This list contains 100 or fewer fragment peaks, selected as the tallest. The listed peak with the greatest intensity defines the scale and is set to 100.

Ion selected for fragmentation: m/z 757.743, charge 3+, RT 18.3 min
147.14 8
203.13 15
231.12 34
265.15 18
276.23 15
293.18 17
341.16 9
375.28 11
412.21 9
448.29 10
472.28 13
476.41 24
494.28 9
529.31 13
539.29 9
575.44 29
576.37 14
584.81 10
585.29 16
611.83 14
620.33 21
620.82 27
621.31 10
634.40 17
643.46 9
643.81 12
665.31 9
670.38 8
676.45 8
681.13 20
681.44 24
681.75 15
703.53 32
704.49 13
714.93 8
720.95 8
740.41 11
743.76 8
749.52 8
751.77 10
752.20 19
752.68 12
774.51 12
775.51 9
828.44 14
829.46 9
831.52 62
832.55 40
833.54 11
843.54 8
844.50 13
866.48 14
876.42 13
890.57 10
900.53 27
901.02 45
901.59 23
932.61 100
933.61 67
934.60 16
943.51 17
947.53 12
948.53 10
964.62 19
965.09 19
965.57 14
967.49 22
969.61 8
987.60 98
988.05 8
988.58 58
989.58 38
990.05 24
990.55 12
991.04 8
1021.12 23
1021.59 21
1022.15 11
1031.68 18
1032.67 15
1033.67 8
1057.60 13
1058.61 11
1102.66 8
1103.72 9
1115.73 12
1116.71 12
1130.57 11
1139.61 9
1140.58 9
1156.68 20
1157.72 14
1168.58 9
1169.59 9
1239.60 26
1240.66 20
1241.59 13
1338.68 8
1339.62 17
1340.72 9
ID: TELKDEQVNVKPTIVEATEK - confident, 99%
Modified residues: none; Chemical formula: C98H167N25O36; Calculated mass: 2270.2006 Da; Share of listed intensity explained: 22%; Cleavages seen: 13 of 19; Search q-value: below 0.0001; Source protein: Zinc-ribbon domain-containing protein (Nmar_1188, A9A5S9); Position in protein: 158-177; Order taken from the database: T1-E2, D5-Q7, T13-I14, V15-E16, A17-T18
Peak assignments:
987.60 → y9
231.12 → b2
900.53 → y16++
1021.12 → y18++
1156.68 → b10
964.62 → y17++
943.51 → b8
203.13 → a2
276.23 → y2
1157.72 → b10 isotope
529.31 → b9++
844.50 → b7
472.28 → b4
1057.60 → b9
1115.73 → y10
448.29 → y4
890.57 → y8
665.31 → y12++
969.61 → y9-H2O
147.14 → y1
676.45 → y6

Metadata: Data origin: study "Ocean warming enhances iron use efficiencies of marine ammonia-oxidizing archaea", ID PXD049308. Material from Nitrosopumilus maritimus SCM1 was analysed. The digesting enzyme was trypsin. Spectrometer: Orbitrap Fusion. Fragment masses are of low resolution, good to about 0.5 m/z.